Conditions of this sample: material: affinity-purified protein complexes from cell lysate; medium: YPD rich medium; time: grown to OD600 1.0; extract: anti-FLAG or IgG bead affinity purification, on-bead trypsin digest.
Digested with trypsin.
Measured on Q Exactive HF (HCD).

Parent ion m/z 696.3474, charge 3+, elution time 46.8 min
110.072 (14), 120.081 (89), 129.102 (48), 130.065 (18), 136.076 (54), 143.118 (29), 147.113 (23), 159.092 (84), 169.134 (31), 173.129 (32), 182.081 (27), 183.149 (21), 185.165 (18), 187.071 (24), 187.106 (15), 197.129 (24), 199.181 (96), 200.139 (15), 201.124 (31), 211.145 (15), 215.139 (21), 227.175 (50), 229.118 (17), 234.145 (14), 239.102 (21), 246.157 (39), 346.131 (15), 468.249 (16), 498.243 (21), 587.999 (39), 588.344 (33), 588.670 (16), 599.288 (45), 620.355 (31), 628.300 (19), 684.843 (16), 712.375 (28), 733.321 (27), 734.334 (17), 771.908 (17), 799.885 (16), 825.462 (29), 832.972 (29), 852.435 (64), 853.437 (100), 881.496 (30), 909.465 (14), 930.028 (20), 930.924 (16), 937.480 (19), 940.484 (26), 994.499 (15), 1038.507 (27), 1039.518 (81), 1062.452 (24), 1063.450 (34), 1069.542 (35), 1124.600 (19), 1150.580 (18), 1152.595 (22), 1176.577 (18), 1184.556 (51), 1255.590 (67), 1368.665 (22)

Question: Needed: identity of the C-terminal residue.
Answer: Arginine, written R.

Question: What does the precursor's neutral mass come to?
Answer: Neutral mass: 2086.020 Da; formula: (m/z − 1.00728) × 3.

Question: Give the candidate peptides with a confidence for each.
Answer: LLFDTELADEDLLTHDAR
Confidence in the match: 99%

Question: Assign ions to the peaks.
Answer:
110.072 → imm(H)
120.081 → imm(F)
199.181 → a(2)
227.175 → b(2)
246.157 → y(2)
498.243 → y(4)
599.288 → y(5)
628.300 → y(11)++
684.843 → y(12)++
712.375 → y(6)
799.885 → y(14)++
825.462 → y(7)
930.924 → y(16)++
940.484 → y(8)
1184.556 → y(10)
1255.590 → y(11)
1368.665 → y(12)

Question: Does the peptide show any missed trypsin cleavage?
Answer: Zero missed sites.